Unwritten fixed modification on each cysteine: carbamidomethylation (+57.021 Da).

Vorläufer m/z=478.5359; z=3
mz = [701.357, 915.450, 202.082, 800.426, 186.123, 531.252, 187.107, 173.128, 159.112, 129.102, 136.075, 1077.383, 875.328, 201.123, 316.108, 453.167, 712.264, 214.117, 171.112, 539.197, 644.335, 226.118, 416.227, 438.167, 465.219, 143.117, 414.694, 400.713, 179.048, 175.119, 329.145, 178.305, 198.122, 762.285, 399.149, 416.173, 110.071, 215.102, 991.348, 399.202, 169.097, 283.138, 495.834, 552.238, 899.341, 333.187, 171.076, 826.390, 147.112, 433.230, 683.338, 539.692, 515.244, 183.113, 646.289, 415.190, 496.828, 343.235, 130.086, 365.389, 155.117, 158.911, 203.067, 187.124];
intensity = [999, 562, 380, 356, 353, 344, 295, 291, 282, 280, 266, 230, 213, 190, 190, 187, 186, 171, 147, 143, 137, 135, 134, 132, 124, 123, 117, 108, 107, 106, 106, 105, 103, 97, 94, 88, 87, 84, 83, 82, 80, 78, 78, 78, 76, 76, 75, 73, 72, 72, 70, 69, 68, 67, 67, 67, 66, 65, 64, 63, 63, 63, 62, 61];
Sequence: LGSVSDYCVHHC 0.99
Monoisotopic mass: 1432.5864 Da
Precursor mass error: -0.3 ppm
Bond coverage: 8 of 11
Termini: one end was not made by the enzyme
Residues the ladder does not order: L1-G2, S3-V4, S5-D6
Peak identities:
* 136.075 = immonium Y
* 1077.383 = y8
* 875.328 = y6
* 316.108 = y2
* 453.167 = y3
* 712.264 = y5
* 171.112 = b2
* 539.197 = y8²⁺
* 438.167 = y6²⁺
* 143.117 = a2
* 179.048 = y1
* 110.071 = immonium H
* 552.238 = y4

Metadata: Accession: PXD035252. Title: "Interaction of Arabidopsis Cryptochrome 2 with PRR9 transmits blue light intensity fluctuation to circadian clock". The biological material was derived from Arabidopsis thaliana. The sample: genotype: PRR9:PRR9-GFP transgenic; material: seedlings; treatment: blue light 40 µmol m-2 s-1; time: 5 h blue light from ZT0 (ZT5); medium: MS medium with 3% sucrose; extract: GFP-Trap immunoprecipitation of PRR9-GFP, on-bead trypsin digest. The proteins had been digested by trypsin. How were the spectra acquired? On Orbitrap Fusion Lumos, using HCD.